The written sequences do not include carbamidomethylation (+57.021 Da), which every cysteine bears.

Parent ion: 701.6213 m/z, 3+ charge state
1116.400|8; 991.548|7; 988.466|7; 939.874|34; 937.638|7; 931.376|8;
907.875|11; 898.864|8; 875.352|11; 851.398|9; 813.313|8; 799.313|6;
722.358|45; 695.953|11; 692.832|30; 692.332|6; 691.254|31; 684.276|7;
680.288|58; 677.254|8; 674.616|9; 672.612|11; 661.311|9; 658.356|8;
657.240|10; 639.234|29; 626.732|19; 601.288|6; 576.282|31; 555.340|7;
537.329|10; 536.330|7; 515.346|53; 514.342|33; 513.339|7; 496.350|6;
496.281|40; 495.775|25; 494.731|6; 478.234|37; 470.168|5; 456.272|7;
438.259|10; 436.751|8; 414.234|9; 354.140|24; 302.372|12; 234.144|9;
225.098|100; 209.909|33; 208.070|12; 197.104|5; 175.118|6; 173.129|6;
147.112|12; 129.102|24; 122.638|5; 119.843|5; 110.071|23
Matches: {"SHENCNQNMHEPFPM(ox)SK": 0.99}
Mods: oxidation on M15
Formula: C85H127N27O30S3
Share of listed intensity explained: 51%
Bonds covered: 9 of 16
Precursor neutral mass: 2101.842 Da
Residues the ladder does not order: N4-M9, P12-F13, P14-M15
What each peak is:
y1 147.112
y2 234.144
y4 478.234
y6 722.358
y7 851.398
y8 988.466
y8(2+) 494.731
y14(2+) 875.352
y15(2+) 939.874
y16(3+) 672.612
b2 225.098
b3 354.140
b10(2+) 626.732
b11(2+) 691.254
b13(2+) 813.313
y1-H2O 129.102
y4-CH4SO 414.234
y6-CH4SO 658.356
y15-NH3(2+) 931.376
a2 197.104
prec-CH4SO(3+) 680.288
prec-NH3(3+) 695.953
imm H 110.071

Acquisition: Origin (species): Homo sapiens. BT-474 cell lysates digested; full proteome fractionated by hydrophilic strong anion exchange (24 fractions) and phosphopeptides enriched and fractionated (4 fractions); LC-MS/MS on a Q Exactive. Sample conditions: material: cultured breast cancer cells. enzyme=trypsin. Ions fragmented via HCD.